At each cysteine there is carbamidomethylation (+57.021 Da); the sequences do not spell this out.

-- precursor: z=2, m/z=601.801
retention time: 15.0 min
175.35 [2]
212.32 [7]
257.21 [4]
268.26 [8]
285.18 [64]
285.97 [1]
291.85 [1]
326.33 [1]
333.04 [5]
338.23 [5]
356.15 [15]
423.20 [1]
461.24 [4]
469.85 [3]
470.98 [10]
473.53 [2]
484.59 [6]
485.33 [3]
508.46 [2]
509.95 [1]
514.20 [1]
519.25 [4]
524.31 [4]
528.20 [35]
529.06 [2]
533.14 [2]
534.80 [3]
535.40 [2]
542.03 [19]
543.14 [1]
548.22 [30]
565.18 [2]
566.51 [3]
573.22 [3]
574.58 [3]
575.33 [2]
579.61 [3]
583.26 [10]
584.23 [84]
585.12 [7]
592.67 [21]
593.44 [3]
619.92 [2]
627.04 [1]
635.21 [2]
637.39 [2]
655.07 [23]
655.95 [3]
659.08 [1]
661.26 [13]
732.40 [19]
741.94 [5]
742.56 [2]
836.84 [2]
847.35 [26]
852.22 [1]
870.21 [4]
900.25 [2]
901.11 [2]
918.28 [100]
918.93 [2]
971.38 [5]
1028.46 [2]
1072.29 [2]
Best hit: FHADAISQTGR
Certainty: 0.99
Other candidates: none
Modifications: none
Monoisotopic mass: 1201.5840 Da
Protein's organism: Trichococcus patagoniensis
Residues the ladder does not order: G10-R11
Fragment matches: 333.04 y3, 461.24 y4, 548.22 y5, 661.26 y6, 732.40 y7, 847.35 y8, 918.28 y9, 528.20 y10^2+, 285.18 b2, 356.15 b3, 470.98 b4, 542.03 b5, 655.07 b6, 870.21 b8, 971.38 b9, 338.23 b3-H2O, 524.31 b5-H2O, 257.21 a2, 592.67 prec-H2O^2+, 543.14 b5 isotope, 655.95 b6 isotope

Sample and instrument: Material from Trichococcus patagoniensis was analysed. Sample details: strain: DSM 18806T; material: cells; treatment: growth at 30 °C; extract: French press lysate, in-gel tryptic digest; fraction: gel slice a. Digestion: trypsin. The measurements used LTQ Orbitrap as the mass spectrometer and CID for fragmentation. Expect fragment mass errors of up to 0.5 m/z.